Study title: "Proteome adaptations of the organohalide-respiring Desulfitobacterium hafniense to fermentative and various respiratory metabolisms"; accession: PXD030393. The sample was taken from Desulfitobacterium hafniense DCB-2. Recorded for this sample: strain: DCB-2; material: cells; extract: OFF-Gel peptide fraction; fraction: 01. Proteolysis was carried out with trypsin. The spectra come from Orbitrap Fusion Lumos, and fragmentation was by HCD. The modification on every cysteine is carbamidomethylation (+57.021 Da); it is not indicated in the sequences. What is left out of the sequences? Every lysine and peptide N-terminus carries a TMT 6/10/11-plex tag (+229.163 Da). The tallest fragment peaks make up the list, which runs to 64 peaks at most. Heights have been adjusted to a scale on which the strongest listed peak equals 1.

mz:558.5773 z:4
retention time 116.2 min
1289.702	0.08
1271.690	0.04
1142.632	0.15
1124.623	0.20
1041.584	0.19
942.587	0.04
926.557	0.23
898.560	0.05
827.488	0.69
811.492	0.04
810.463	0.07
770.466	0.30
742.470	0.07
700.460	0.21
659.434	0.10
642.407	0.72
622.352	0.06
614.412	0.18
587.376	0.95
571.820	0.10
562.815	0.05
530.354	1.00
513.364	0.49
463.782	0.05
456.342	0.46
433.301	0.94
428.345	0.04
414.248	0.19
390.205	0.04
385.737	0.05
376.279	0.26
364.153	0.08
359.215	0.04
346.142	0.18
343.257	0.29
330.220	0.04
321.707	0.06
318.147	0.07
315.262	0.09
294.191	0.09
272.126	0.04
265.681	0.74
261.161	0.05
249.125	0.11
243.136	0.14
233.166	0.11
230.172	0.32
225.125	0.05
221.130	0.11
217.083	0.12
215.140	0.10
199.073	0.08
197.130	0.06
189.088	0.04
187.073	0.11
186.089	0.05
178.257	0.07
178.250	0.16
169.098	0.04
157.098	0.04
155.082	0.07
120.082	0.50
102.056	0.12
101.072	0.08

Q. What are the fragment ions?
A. y(1) at 376.279 | y(2) at 433.301 | y(3) at 530.354 | y(3)²⁺ at 265.681 | y(4) at 587.376 | y(4)²⁺ at 294.191 | y(5) at 700.460 | y(7) at 942.587 | b(1) at 343.257 | b(2) at 456.342 | b(3) at 513.364 | b(4) at 642.407 | b(5) at 770.466 | b(6) at 827.488 | b(7) at 926.557 | b(8) at 1041.584 | b(9) at 1142.632 | b(10) at 1289.702 | y(6)-H2O at 811.492 | b(6)-NH3 at 810.463 | b(9)-H2O at 1124.623 | b(10)-H2O at 1271.690 | a(1) at 315.262 | a(2) at 428.345 | a(4) at 614.412 | a(5) at 742.470 | a(7) at 898.560 | internal GP at 155.082 | internal GV at 157.098 | internal QG at 186.089 | internal GE at 187.073 | internal DT-CO at 189.088 | internal DT-H2O at 199.073 | internal IE-CO at 215.140 | internal DT at 217.083 | internal TF-CO at 221.130 | internal IE-H2O at 225.125 | internal FI-CO at 233.166 | internal IE at 243.136 | internal TF at 249.125 | internal FI at 261.161 | internal GVD at 272.126 | internal DTF-H2O at 346.142 | internal DTF at 364.153 | internal FIE at 390.205 | imm Q at 101.072 | imm E at 102.056 | imm F at 120.082 | tag ion at 230.172

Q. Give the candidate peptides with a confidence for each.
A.
1. LLGEQGVDTFIELGPGK (prob. 0.99)

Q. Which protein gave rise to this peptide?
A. Malonyl CoA-acyl carrier protein transacylase (Dhaf_3818, B8FRS4), residues 263 to 279.

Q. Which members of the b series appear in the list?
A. b1, b2, b3, b4, b5, b6, b7, b8, b9 and b10.